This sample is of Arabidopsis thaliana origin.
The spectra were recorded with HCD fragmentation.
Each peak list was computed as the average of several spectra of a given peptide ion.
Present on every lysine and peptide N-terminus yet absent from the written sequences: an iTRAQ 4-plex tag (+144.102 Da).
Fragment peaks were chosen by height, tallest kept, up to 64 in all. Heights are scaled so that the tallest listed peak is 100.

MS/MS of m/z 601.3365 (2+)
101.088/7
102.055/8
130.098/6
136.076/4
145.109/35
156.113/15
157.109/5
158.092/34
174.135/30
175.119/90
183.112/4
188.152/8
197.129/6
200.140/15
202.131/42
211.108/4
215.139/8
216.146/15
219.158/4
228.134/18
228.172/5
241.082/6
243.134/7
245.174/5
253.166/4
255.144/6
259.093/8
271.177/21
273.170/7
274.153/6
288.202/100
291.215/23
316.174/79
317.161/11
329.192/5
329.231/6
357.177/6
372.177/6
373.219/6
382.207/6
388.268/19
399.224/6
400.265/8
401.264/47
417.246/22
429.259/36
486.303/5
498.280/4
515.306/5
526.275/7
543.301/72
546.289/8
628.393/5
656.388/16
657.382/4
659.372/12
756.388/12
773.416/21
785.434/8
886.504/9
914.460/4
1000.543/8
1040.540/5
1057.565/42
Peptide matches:
- GNINIEELR - very high
Molecular formula: C48[13C]3H88N15[15N]O17 | Bond coverage: 8 of 8 | Organism: Arabidopsis thaliana
Assignments:
102.06	E immonium
145.11	cleaved tag
157.11	y1-H2O
158.09	y1-NH3
174.14	a1
175.12	y1
200.14	int(NI-CO)
202.13	b1
215.14	int(IE-CO)
228.13	int(NI)
241.08	int(EE-H2O)
243.13	int(IE)
259.09	int(EE)
271.18	y2-NH3
288.20	y2
316.17	b2
357.18	int(NIE)
372.18	int(IEE)
401.26	a3
417.25	y3
429.26	b3
515.31	a4
526.28	b4-NH3
543.30	b4
546.29	y4
628.39	a5
656.39	b5
657.38	b5 iso1
659.37	y5
756.39	y6-NH3
773.42	y6
785.43	b6
886.50	y7
1000.54	y8